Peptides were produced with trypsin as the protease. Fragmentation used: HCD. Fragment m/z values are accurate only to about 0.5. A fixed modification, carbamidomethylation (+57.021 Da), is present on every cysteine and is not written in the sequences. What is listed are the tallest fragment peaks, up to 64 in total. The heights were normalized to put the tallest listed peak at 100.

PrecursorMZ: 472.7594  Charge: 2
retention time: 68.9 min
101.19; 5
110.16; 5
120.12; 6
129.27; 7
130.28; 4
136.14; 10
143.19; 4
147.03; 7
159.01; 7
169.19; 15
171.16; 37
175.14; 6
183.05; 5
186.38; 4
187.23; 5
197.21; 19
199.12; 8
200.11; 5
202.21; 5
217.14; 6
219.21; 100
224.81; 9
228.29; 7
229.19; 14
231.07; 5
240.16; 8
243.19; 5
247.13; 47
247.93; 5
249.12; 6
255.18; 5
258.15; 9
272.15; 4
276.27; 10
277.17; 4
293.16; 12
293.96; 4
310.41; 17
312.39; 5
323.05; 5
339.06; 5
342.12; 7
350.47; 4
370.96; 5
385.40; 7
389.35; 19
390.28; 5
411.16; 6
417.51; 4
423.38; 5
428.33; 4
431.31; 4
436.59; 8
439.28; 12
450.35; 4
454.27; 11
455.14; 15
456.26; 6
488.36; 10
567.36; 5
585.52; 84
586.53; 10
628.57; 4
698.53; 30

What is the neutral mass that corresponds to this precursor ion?
It is 943.504 Da, since (m/z − 1.00728) × 2 gives that value.

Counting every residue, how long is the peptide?
8 residues long.

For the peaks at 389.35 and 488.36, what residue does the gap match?
The gap equals 99.01 and corresponds to valine (V), which has a residue mass of 99.07.

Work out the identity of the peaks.
129.27: y1-H2O
219.21: a2
229.19: b2-H2O
247.13: b2
258.15: y2-H2O
276.27: y2
293.16: y5++
389.35: y3
390.28: y3 M+1
439.28: b4-H2O
488.36: y4
585.52: y5
586.53: y5 M+1
698.53: y6

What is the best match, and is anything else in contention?
DMLPVLEK [secure, 99%]

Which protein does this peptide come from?
Chaperonin GroEL (groEL, Q9RWQ9), residues 230 to 237.

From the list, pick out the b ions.
b2.

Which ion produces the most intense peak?
Ion: a2. m/z: 219.21. Corresponds to the first 2 residues (DM), charge 1+, minus CO.

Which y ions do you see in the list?
y2, y3, y4, y5 and y6.